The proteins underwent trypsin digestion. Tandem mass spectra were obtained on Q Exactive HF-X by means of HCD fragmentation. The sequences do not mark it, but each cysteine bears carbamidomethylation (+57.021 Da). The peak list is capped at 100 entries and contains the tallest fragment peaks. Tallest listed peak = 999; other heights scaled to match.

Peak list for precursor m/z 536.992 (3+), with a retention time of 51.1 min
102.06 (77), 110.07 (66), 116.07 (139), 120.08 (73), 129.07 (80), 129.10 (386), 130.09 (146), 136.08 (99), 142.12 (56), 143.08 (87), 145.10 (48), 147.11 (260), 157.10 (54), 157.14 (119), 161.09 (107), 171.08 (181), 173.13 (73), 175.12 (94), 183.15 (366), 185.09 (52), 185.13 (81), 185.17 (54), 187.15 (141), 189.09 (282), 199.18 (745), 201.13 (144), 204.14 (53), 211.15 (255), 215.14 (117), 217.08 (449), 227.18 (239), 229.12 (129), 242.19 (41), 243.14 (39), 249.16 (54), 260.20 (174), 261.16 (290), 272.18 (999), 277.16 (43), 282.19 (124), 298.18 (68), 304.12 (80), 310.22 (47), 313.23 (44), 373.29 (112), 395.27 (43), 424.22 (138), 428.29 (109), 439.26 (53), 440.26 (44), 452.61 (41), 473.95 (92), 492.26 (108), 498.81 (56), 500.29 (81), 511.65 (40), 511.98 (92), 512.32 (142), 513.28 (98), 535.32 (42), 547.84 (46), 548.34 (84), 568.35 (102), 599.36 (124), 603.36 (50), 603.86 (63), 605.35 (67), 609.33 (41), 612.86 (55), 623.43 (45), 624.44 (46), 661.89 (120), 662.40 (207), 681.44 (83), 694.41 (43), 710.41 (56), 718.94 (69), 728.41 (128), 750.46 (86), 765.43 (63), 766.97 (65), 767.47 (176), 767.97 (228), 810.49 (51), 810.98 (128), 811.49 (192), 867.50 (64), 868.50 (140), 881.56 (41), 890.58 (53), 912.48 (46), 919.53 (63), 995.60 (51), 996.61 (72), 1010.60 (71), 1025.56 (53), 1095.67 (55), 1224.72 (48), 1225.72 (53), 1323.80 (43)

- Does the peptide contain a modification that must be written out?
  No modification to report.

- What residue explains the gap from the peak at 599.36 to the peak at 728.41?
  A difference of 129.05 is observed; it matches glutamate (E), residue mass 129.04.

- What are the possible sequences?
  KLAPTGISLEVIDPR - 0.99

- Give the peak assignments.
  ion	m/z
imm E	102.06
y1	175.12
b2	242.19
y2	272.18
b3	313.23
y4	500.29
b6	568.35
y5	599.36
b7	681.44
y6	728.41
b8-H2O	750.46
b9	881.56
b10	1010.60

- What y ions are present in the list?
  y1, y2, y4, y5 and y6.

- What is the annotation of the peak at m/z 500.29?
  mz=500.29; ion=y4; description=the last 4 residues (IDPR), charge 1+

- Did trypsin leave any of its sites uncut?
  Total missed: 1 (after K1).